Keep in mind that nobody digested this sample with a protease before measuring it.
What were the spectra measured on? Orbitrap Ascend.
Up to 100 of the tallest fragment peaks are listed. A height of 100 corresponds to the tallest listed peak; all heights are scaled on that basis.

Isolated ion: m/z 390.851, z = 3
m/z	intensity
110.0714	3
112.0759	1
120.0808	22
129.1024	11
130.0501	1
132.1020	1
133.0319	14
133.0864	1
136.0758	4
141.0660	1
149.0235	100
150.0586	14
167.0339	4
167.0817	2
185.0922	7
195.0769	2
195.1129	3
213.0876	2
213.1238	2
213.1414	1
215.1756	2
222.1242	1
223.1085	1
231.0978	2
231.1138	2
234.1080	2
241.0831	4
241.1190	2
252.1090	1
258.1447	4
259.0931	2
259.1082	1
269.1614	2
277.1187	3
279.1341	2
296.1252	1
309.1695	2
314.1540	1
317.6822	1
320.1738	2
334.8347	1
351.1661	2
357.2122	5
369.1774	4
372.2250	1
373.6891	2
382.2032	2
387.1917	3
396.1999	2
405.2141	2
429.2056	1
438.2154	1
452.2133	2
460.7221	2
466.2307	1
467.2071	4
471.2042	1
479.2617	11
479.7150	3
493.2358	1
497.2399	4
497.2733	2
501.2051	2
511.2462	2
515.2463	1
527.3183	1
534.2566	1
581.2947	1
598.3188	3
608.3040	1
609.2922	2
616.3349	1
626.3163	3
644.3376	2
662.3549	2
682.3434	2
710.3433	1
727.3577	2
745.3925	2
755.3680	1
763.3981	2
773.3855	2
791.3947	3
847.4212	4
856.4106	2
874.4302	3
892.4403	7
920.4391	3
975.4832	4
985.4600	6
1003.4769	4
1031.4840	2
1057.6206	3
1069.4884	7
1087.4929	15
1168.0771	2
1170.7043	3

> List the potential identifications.
#1 KEKEFEETM	0.99

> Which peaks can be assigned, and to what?
F immonium = 120.0808; y1 = 150.0586; a7 = 892.4403; b8-H2O = 1003.4769; b2 = 258.1447; b6-H2O^2 = 387.1917; b7 = 920.4391; b6 = 791.3947; b6^2 = 396.1999; b2-NH3 = 241.1190; a6 = 763.3981; b7^2 = 460.7221; b5-H2O = 644.3376; b6-H2O = 773.3855; b5 = 662.3549; b7-NH3^2 = 452.2133; b4-H2O = 497.2733; b8^2 = 511.2462

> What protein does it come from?
Dynactin subunit 1 (DCTN1, Q14203), residues 1008 to 1016.